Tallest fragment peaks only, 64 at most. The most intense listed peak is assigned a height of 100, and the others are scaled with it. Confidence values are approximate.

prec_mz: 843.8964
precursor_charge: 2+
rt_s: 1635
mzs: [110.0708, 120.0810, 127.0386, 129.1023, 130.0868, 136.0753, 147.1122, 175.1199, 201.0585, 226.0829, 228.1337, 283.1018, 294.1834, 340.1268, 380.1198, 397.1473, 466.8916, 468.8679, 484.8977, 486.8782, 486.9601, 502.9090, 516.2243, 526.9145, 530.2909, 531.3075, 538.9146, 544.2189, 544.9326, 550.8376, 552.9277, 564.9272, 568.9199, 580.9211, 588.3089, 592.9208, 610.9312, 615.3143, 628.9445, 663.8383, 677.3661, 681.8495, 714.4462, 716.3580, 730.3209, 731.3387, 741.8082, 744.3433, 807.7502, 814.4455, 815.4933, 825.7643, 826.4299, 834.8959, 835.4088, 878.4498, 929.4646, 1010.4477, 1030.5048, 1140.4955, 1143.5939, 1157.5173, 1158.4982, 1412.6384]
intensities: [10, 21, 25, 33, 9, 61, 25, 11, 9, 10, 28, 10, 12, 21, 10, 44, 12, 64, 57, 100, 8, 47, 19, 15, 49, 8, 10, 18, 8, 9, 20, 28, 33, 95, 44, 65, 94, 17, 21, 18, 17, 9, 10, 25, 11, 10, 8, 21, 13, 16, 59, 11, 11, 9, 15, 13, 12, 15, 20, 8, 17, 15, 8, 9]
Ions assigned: 147.1122 y1, 530.2909 y5, 677.3661 y6, 929.4646 y8, 1030.5048 y9, 1143.5939 y10, 226.0829 b2, 283.1018 b3, 340.1268 b4, 397.1473 b5, 544.2189 b6, 1010.4477 b10, 1157.5173 b11, 1412.6384 b14, 129.1023 y1-H2O, 130.0868 y1-NH3, 380.1198 b5-NH3, 1140.4955 b11-NH3, 516.2243 a6, 834.8959 prec-H2O^2, 110.0708 immonium H, 120.0810 immonium F
Call: [Gln->pyro-Glu]-QNGGGFLTDHFPSAQK
Confidence in the match: 0.99
Mods: cyclisation to pyroglutamate on the N-terminus | Elemental formula: C75H107N21O24 | Calculated monoisotopic mass: 1685.7798 Da | Share of listed intensity explained: 26% | Backbone bonds with an ion: 11 of 15 | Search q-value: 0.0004 | Observed mass: 1685.778 Da

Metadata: Digestion protease: trypsin. The measurements used Orbitrap Exploris 480 as the mass spectrometer and HCD for fragmentation.